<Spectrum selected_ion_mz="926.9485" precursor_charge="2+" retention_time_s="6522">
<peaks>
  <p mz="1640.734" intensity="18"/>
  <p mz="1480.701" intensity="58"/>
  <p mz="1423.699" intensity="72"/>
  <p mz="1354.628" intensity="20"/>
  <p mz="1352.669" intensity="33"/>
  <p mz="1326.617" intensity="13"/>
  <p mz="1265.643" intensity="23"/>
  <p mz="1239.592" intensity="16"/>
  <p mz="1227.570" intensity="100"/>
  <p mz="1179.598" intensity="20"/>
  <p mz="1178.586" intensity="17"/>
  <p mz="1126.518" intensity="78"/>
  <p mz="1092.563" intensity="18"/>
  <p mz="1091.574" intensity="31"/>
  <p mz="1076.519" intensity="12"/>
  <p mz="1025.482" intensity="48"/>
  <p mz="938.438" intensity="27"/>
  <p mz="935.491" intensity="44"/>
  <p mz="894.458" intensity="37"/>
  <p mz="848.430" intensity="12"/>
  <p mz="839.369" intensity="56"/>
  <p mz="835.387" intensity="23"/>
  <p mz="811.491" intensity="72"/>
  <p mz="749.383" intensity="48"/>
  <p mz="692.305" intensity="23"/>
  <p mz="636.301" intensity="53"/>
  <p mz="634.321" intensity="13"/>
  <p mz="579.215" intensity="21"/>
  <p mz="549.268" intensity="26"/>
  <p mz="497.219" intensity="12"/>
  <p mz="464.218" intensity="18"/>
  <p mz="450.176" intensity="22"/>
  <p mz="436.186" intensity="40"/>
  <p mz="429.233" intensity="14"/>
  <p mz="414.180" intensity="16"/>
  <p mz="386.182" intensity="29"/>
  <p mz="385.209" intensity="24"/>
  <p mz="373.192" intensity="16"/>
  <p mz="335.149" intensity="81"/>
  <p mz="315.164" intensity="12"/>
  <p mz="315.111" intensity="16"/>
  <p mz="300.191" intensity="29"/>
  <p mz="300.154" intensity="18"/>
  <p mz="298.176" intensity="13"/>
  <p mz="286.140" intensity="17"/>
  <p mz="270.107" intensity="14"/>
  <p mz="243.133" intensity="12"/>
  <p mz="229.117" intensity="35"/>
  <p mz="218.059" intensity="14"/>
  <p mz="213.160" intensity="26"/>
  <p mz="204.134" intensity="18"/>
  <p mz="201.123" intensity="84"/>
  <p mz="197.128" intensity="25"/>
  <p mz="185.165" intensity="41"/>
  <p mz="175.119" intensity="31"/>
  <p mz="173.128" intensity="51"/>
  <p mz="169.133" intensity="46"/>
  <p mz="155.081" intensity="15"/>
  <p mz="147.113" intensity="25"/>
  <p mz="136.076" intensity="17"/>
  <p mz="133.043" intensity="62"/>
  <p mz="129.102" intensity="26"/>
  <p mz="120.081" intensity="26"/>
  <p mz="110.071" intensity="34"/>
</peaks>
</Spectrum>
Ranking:
- VLC[Carbamidomethyl]GPVTTSVFLEDC[Carbamidomethyl]R [confident]
Formula: C79H129N21O26S2 | Mass error: -1.9 ppm | Intensity explained: 43% | Cleavages seen: 14 of 15 | Source protein: Tubulin-specific chaperone C (Tbcc, Q8VCN9) | Organism: Mus musculus | Observed mass: 1851.882 Da
Peak assignments: 120.081 = immonium F, 133.043 = immonium C(cam), 175.119 = y1, 185.165 = a2, 213.160 = b2, 298.176 = internal-PVT, 315.111 = internal-C[Carbamidomethyl]GP, 335.149 = y2, 373.192 = b3, 414.180 = internal-C[Carbamidomethyl]GPV, 450.176 = y3, 579.215 = y4, 692.305 = y5, 839.369 = y6, 938.438 = y7, 1025.482 = y8, 1126.518 = y9, 1227.570 = y10, 1326.617 = y11, 1423.699 = y12, 1480.701 = y13, 1640.734 = y14
Further peaks fit a co-eluting peptide: SLVEASSSGVSVLSLC[Carbamidomethyl]EK [z=2] - 147.113 = y1, 201.123 = b2, 300.191 = b3, 429.233 = b4, 436.186 = y3, 549.268 = y4, 636.301 = y5, 749.383 = y6, 935.491 = y8, 1091.574 = y10, 1265.643 = y12, 1352.669 = y13

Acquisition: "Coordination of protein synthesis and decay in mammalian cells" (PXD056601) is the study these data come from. organism=Mus musculus. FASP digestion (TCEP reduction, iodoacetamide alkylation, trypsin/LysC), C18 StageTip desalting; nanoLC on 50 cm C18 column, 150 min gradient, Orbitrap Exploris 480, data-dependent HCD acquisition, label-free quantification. The protease here was trypsin. Which instrument and fragmentation? Orbitrap Exploris 480 and HCD.